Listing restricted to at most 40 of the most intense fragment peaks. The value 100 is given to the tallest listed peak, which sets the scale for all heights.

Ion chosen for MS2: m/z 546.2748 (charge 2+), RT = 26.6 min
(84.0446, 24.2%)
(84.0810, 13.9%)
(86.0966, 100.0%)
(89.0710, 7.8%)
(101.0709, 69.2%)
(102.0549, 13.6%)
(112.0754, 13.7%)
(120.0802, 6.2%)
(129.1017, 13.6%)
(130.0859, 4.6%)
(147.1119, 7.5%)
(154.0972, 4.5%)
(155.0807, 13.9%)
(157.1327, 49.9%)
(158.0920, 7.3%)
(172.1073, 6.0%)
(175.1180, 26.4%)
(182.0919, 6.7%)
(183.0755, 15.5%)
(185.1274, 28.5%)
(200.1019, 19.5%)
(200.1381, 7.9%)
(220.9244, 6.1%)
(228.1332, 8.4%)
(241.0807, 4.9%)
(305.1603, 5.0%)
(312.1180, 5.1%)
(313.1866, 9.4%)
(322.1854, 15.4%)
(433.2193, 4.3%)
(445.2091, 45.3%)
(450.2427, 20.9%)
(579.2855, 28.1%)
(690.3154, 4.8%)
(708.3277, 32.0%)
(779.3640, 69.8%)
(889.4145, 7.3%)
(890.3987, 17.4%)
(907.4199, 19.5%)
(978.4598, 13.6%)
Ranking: {"LAQAEEQFR": "secure, 99%"}
Mods: none | Chemical formula: C47H74N14O16 | Theoretical neutral mass: 1090.5407 Da | Backbone bonds with an ion: 8 of 8 | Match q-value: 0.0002 | Protein match: Putative Type IV pilus biogenesis/stability protein PilW (NITMOv2_3688, A0A0K2GGJ3) | Species: Nitrospira moscoviensis | Stretches of unproven order: none
Ions assigned:
(84.0446, 24.2%) [imm(E-H2O)]
(84.0810, 13.9%) [unknown]
(86.0966, 100.0%) [imm(L/I)]
(89.0710, 7.8%) [unknown]
(101.0709, 69.2%) [imm(Q)]
(102.0549, 13.6%) [imm(E)]
(112.0754, 13.7%) [unknown]
(120.0802, 6.2%) [imm(F)]
(129.1017, 13.6%) [unknown]
(130.0859, 4.6%) [unknown]
(147.1119, 7.5%) [unknown]
(154.0972, 4.5%) [unknown]
(155.0807, 13.9%) [unknown]
(157.1327, 49.9%) [a2]
(158.0920, 7.3%) [y1-NH3]
(172.1073, 6.0%) [internal AQ-CO]
(175.1180, 26.4%) [y1]
(182.0919, 6.7%) [unknown]
(183.0755, 15.5%) [unknown]
(185.1274, 28.5%) [b2]
(200.1019, 19.5%) [internal AQ]
(200.1381, 7.9%) [unknown]
(220.9244, 6.1%) [unknown]
(228.1332, 8.4%) [unknown]
(241.0807, 4.9%) [unknown]
(305.1603, 5.0%) [y2-NH3]
(312.1180, 5.1%) [unknown]
(313.1866, 9.4%) [b3]
(322.1854, 15.4%) [y2]
(433.2193, 4.3%) [y3-NH3]
(445.2091, 45.3%) [y7-H2O²⁺]
(450.2427, 20.9%) [y3]
(579.2855, 28.1%) [y4]
(690.3154, 4.8%) [y5-H2O]
(708.3277, 32.0%) [y5]
(779.3640, 69.8%) [y6]
(889.4145, 7.3%) [y7-H2O]
(890.3987, 17.4%) [y7-NH3]
(907.4199, 19.5%) [y7]
(978.4598, 13.6%) [y8]

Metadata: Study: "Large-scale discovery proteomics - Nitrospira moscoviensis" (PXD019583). The sample is from Nitrospira moscoviensis. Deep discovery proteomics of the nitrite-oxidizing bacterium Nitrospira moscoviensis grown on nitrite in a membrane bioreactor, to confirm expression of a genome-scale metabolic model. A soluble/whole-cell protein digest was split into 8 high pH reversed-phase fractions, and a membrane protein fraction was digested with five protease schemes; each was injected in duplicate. Sample details: run type: fraction series; strain: M-1; genome: NZ_CP011801.1; material: cells; medium: NOB mineral salts medium with nitrite; setting: membrane bioreactor, steady state; extract: soluble protein fraction, high pH reversed-phase fractionated; fraction: high pH fraction 2. The sample was digested using trypsin. Source instrument: Q Exactive.